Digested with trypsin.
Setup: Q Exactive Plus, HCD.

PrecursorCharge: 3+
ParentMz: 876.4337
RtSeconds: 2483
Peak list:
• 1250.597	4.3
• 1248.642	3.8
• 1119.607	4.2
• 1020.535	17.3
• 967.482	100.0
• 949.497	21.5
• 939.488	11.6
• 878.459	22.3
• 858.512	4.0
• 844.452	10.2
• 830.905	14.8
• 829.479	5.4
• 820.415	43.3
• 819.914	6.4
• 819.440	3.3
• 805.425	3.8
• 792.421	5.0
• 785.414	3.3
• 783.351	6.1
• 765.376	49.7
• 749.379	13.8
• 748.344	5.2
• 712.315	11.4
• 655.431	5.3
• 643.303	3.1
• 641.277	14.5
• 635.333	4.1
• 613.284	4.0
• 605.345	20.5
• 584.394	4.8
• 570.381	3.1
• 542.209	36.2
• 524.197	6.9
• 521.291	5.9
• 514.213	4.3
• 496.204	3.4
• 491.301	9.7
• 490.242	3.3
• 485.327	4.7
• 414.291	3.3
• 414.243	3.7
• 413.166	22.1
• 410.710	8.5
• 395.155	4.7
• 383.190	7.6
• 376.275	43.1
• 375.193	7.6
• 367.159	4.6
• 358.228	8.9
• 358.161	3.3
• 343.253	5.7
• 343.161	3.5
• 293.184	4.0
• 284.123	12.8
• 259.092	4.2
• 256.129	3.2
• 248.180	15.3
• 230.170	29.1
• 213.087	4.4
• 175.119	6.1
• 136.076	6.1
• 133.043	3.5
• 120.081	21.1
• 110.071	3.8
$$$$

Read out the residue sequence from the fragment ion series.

Precursor m/z = 876.4337, charge = 3+, neutral mass = 2626.279 Da.

y series, read from the C-terminus, starting from water plus a proton (19.018):
y1 376.275: +357.257 = K(+229.16)
y2 491.301: +115.026 = D
y3 605.345: +114.044 = N
y4 765.376: +160.031 = C(+57.02)
y5 878.459: +113.083 = L/I
y6 949.497: +71.038 = A
y7 1020.535: +71.038 = A
y8 1119.607: +99.072 = V
y9 1248.642: +129.035 = E
The last y ion falls 1378.64 short of MH+, which corresponds to a gap, left open

b ladder as read from the N-terminus, with a proton (1.007) as the base:
b1 358.228: +357.221 = Q with the terminal +229.16
b2 521.291: +163.063 = Y
b3 635.333: +114.042 = N
b4 749.379: +114.046 = N
b5 820.415: +71.036 = A
b6 967.482: +147.067 = F
b(n) 1250.597: +283.115 = a gap that may be P + W (this step gives no order)

Given the precursor mass, the b ion at 1250.597 and the y ion at 1248.642 break bonds that are 129.05 apart: E

What the steps support is (tmt)-QYNNAF(283.115 Da)EEVAALC(cam)NDK(tmt); they leave the rest open. Read L as L or I.

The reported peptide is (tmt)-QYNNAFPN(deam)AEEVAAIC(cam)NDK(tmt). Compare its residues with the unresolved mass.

- PN(deam)A: calculated 283.117, observed 283.115
Whole peptide: calculated 2626.274 Da, measured 2626.279.

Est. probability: 95%
Peak annotations:
120.081  imm F
133.043  imm C(cam)
136.076  imm Y
213.087  int PN(deam)
230.170  cleaved tag
259.092  int EE
284.123  int PN(deam)A
358.161  int EEV
358.228  b1+
376.275  y1+
383.190  y4++
413.166  int PN(deam)AE
491.301  y2+
521.291  b2+
542.209  int PN(deam)AEE
605.345  y3+
635.333  b3+
641.277  int PN(deam)AEEV
748.344  y4-NH3+
749.379  b4+
765.376  y4+
792.421  a5+
820.415  b5+
830.905  y13++
878.459  y5+
939.488  a6+
949.497  y6+
967.482  b6+
1020.535  y7+
1119.607  y8+
1248.642  y9+
1250.597  b9+